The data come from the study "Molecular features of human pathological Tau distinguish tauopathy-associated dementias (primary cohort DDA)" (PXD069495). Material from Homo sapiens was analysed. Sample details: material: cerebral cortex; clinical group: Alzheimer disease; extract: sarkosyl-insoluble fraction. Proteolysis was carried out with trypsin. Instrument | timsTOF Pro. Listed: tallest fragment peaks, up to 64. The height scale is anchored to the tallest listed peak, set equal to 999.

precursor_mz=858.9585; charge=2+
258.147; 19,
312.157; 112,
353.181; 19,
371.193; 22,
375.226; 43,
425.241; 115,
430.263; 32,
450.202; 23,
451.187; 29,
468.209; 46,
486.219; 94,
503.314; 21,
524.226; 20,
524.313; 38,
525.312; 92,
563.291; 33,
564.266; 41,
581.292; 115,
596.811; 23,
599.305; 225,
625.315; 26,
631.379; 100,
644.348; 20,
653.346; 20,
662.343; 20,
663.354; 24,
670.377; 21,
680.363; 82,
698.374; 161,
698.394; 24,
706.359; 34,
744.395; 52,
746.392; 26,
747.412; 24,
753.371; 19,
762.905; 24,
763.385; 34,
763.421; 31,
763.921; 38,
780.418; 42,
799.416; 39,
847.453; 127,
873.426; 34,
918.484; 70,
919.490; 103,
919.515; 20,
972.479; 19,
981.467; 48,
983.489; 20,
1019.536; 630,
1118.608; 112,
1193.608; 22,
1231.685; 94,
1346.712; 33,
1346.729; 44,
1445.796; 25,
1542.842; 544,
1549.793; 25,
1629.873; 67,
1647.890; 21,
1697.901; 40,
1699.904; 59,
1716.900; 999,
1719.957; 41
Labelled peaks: 258.147 is y2-H2O; 312.157 is int(PVD); 353.181 is b4-H2O; 371.193 is b4; 375.226 is y3; 425.241 is int(PVDL); 468.209 is b5-H2O; 486.219 is b5; 503.314 is y4; 524.313 is int(PVDLV); 581.292 is b6-H2O; 599.305 is b6; 631.379 is y5; 670.377 is a7; 680.363 is b7-H2O; 698.374 is b7; 763.421 is y14-NH3(2+); 763.921 is y14-NH3(2+) M+1; 799.416 is b8; 847.453 is y7; 918.484 is y8; 1019.536 is y9; 1118.608 is y10; 1231.685 is y11; 1346.712 is y12; 1445.796 is y13; 1542.842 is y14; 1629.873 is y15; 1716.900 is p
Peptide candidates:
1) SSPVDLVTATDQKVEK (confidence 0.99)
Formula: C73H125N19O28 | Calculated mass: 1715.8941 Da | Precursor mass error: +4.8 ppm | Intensity explained: 77% | Backbone bonds with an ion: 12 of 15 | Species: Homo sapiens | Stretches of unproven order: T10-D11, V14-K16